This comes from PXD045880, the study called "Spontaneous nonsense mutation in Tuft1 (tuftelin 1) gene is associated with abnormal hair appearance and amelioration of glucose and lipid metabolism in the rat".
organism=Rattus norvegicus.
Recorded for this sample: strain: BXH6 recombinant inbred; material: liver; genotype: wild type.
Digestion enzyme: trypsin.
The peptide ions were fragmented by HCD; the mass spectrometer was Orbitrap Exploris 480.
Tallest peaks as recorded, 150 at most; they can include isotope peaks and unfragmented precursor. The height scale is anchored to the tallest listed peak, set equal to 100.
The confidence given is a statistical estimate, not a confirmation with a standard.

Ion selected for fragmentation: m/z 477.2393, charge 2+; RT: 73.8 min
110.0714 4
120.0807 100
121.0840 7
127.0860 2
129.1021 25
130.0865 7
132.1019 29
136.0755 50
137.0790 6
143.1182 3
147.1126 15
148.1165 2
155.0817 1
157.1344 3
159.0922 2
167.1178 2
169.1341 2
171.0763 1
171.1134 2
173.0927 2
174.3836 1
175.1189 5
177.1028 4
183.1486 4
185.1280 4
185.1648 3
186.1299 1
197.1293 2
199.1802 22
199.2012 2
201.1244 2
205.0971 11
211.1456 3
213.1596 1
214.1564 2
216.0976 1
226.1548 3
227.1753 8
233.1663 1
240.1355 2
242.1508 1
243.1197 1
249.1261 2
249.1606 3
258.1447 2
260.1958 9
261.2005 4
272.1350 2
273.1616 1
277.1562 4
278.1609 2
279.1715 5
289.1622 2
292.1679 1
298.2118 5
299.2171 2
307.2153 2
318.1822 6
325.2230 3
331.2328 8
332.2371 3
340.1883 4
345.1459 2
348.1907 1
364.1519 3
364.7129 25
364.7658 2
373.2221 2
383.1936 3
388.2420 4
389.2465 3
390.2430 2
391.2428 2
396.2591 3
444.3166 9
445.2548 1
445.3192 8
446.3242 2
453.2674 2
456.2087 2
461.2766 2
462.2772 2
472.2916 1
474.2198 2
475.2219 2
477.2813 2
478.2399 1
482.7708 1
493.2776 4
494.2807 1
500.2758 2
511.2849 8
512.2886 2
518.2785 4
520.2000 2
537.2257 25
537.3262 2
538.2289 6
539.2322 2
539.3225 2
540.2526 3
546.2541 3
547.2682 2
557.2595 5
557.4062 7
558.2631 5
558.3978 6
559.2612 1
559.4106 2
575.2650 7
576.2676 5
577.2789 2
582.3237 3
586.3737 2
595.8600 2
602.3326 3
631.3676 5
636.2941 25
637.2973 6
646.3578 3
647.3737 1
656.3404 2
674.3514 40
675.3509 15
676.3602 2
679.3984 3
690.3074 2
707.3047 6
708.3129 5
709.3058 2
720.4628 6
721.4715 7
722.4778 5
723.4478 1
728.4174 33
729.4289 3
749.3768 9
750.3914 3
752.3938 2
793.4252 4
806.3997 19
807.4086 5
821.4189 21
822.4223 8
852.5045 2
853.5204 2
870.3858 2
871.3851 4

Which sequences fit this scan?
FGLVC[+45.9877]VNR (0.99)

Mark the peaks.
120.08 → Imm-F
537.23 → y4
636.29 → y5
806.40 → y7
205.10 → b2
749.38 → y6
121.08 → Imm-F M+1
318.18 → b3
637.30 → y5 M+1
538.23 → y4 M+1
807.41 → y7 M+1
175.12 → y1
177.10 → a2
539.23 → y4 M+2
520.20 → y4-NH3
289.16 → y2
272.14 → y2-NH3
Likely interfering peptide: KEDTTMYLLALK, charge 3, m/z 475.93; its peaks: y1 147.11, b2 258.14, y2 260.20, y3 331.23, y4 444.32, b4 474.22, b5 575.27, y6 720.46